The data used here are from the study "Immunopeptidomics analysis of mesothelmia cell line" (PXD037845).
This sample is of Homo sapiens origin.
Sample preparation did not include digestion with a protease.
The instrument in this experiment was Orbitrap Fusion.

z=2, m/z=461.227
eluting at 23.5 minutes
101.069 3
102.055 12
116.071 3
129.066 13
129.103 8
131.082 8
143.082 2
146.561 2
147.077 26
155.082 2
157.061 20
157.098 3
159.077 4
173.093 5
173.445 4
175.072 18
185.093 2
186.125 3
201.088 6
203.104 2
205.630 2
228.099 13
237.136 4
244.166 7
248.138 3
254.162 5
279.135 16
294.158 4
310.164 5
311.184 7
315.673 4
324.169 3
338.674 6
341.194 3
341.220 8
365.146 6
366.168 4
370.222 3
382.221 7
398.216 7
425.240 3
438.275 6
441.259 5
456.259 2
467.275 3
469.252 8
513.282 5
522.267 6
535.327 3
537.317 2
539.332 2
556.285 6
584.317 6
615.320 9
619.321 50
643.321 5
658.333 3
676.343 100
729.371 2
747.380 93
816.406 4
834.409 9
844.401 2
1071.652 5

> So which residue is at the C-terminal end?
Tyrosine, symbol Y.

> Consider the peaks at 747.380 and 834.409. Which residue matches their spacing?
Subtraction gives 87.029, which matches the residue mass of serine (S) (87.032).

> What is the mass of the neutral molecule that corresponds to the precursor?
Computed: 920.439 Da. Method: (m/z − 1.00728) × 2.

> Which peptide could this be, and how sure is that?
SSAGPRSPY
Confidence in the match: 99%
Next best: n/a

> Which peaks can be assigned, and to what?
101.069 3 [?]
102.055 12 [?]
116.071 3 [?]
129.066 13 [internal AG]
129.103 8 [?]
131.082 8 [internal SA-CO]
143.082 2 [?]
146.561 2 [?]
147.077 26 [a2]
155.082 2 [internal GP]
157.061 20 [b2-H2O]
157.098 3 [internal SP-CO]
159.077 4 [internal SA]
173.093 5 [?]
173.445 4 [?]
175.072 18 [b2]
185.093 2 [internal SP]
186.125 3 [?]
201.088 6 [?]
203.104 2 [?]
205.630 2 [?]
228.099 13 [b3-H2O]
237.136 4 [?]
244.166 7 [?]
248.138 3 [?]
254.162 5 [internal PR]
279.135 16 [y2]
294.158 4 [?]
310.164 5 [y5^2]
311.184 7 [internal GPR]
315.673 4 [?]
324.169 3 [?]
338.674 6 [y6^2]
341.194 3 [internal PRS]
341.220 8 [?]
365.146 6 [?]
366.168 4 [y3]
370.222 3 [?]
382.221 7 [internal AGPR]
398.216 7 [internal GPRS]
425.240 3 [?]
438.275 6 [?]
441.259 5 [?]
456.259 2 [?]
467.275 3 [?]
469.252 8 [?]
513.282 5 [?]
522.267 6 [y4]
535.327 3 [?]
537.317 2 [?]
539.332 2 [?]
556.285 6 [b6]
584.317 6 [?]
615.320 9 [a7]
619.321 50 [y5]
643.321 5 [b7]
658.333 3 [y6-H2O]
676.343 100 [y6]
729.371 2 [y7-H2O]
747.380 93 [y7]
816.406 4 [y8-H2O]
834.409 9 [y8]
844.401 2 [?]
1071.652 5 [?]

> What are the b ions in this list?
b2, b6 and b7.

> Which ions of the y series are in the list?
y2, y3, y4, y5, y6, y7 and y8.

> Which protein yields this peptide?
ATPase family AAA domain-containing protein 2 (ATAD2, Q6PL18), residues 336 to 344.